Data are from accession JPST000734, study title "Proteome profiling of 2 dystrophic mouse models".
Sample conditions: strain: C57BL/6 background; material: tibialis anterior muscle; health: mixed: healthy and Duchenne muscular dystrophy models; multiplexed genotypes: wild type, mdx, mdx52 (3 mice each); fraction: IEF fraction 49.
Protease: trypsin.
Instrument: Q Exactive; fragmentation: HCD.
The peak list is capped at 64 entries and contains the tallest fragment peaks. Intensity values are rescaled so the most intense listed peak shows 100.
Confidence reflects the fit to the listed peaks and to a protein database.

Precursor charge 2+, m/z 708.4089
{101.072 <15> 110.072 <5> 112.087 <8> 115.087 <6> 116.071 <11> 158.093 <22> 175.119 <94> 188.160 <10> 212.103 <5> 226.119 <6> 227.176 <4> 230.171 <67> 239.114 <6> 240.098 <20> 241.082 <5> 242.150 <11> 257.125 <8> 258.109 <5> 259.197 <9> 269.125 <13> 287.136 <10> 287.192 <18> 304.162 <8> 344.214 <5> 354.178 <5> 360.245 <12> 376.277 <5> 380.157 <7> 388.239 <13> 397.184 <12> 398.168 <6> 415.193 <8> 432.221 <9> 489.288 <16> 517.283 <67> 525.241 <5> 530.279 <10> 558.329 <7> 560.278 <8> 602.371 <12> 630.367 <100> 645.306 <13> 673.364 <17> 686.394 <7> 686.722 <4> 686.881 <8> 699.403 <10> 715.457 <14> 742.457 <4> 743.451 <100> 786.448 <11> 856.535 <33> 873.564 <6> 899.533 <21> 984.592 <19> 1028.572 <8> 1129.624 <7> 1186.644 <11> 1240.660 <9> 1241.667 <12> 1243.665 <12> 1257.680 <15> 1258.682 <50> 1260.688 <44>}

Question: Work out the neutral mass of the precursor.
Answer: First m/z − 1.00728, then × 2: 1414.803 Da.

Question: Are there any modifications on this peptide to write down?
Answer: Yes. Present: a TMT 6/10/11-plex tag on the N-terminus.

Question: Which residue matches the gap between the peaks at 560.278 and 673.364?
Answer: Taking the difference yields 113.086, in agreement with leucine or isoleucine (L/I), residue mass 113.084.

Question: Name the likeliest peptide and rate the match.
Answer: (tmt)-GTELLLQQER
Estimated confidence: 0.99

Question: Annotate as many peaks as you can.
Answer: imm(Q) at 101.072; imm(R-NH3) at 112.087; y1-NH3 at 158.093; y1 at 175.119; internal LL at 227.176; whole tag at 230.171; internal QE-H2O at 240.098; internal LQ at 242.150; internal QQ at 257.125; internal QE at 258.109; a1 at 259.197; y2-NH3 at 287.136; b1 at 287.192; y2 at 304.162; a2 at 360.245; b2 at 388.239; y3-NH3 at 415.193; y3 at 432.221; a3 at 489.288; b3 at 517.283; y4 at 560.278; a4 at 602.371; b4 at 630.367; y5 at 673.364; parent-H2O++ at 699.403; a5 at 715.457; b5 at 743.451; y6 at 786.448; b6 at 856.535; y7 at 899.533; b7 at 984.592; y8 at 1028.572; y9 at 1129.624

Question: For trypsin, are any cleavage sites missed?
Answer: No.

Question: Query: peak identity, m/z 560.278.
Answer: The peak at m/z 560.278 belongs to y4, i.e. the last 4 residues (QQER), charge 1+.

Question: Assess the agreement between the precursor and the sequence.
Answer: m/z (calc) = 708.4064; error = +3.5 ppm.